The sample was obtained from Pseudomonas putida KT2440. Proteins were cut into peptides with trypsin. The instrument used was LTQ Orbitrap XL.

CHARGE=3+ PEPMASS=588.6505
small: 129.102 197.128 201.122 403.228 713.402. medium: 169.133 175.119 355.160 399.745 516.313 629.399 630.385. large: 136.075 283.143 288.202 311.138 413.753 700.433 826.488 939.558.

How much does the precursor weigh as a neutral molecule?
1762.930 Da, from (m/z − 1.00728) × 3.

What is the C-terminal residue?
Arginine (R).

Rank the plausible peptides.
1. YFLSPEQAQAILDLR [99%]

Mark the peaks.
imm(Y) (136.075); y1 (175.119); int(LS) (201.122); a2 (283.143); y2 (288.202); b2 (311.138); int(PEQ) (355.160); y3 (403.228); y4 (516.313); y5 (629.399); y6 (700.433)

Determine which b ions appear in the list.
b2.

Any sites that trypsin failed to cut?
The peptide contains none.